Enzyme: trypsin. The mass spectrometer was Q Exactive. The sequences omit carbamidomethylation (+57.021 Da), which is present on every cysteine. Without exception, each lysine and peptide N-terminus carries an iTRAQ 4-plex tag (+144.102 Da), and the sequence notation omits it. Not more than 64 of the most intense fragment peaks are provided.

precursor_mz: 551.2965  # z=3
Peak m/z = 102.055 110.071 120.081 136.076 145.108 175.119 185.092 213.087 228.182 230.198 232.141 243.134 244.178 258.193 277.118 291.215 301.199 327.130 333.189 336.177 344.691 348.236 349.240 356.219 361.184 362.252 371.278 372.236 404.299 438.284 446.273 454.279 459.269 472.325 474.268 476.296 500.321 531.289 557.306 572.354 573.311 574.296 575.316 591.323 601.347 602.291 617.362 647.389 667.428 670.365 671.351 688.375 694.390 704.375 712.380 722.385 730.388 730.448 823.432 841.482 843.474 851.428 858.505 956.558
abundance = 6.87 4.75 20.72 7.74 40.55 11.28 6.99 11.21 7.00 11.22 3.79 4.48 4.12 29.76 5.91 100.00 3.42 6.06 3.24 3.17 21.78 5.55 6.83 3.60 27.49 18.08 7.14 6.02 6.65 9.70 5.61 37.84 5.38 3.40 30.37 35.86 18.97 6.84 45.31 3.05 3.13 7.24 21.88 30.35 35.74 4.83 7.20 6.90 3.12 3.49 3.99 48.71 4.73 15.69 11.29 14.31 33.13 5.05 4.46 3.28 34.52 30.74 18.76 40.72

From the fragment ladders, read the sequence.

The precursor ion at m/z 551.2965 carries charge 3+, so its neutral mass is 1650.868 Da.

y series, read from the C-terminus, beginning at water plus a proton (19.018):
y1 291.215: +272.197 = K(+144.10)
y2 362.252: +71.037 = A
y3 476.296: +114.044 = N
y4 591.323: +115.027 = D
y5 688.375: +97.052 = P
Going from the last y ion to the whole peptide (MH+): 963.50 = a gap of unknown composition

b ions read from the N-terminal end; the starting point is a proton (1.007):
b1 232.141: +231.134 = S with the terminal +144.10
b2 361.184: +129.043 = E
b3 474.268: +113.084 = L/I
b4 575.316: +101.048 = T
b5 722.385: +147.069 = F
b6 851.428: +129.043 = E

Given the precursor mass, the b ion at 851.428 and the y ion at 688.375 break bonds that are 113.08 apart: L/I

Matched peptide: SEITFELPDNAK. Calculated mass: 1650.871 Da. Note that the steps do not separate L from I.

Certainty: very strong, 99%
Peak identities: 291.215 [y1+ +K]; 362.252 [y2+ +A]; 476.296 [y3+ +N]; 591.323 [y4+ +D]; 688.375 [y5+ +P]; 344.691 [y5++]; 232.141 [b1+ +S]; 361.184 [b2+ +E]; 474.268 [b3+ +I]; 575.316 [b4+ +T]; 722.385 [b5+ +F]; 851.428 [b6+ +E]; 459.269 [y3-NH3+]; 573.311 [y4-H2O+]; 574.296 [y4-NH3+]; 670.365 [y5-H2O+]; 671.351 [y5-NH3+]; 336.177 [y5-NH3++]; 557.306 [b4-H2O+]; 704.375 [b5-H2O+]; 333.189 [a2+]; 446.273 [a3+]; 694.390 [a5+]; 823.432 [a6+]; 185.092 [internal PD-CO]; 213.087 [internal PD]; 243.134 [internal EI]; 277.118 [internal FE]; 327.130 [internal PDN]; 102.055 [immonium E]; 120.081 [immonium F]; 145.108 [cleaved tag]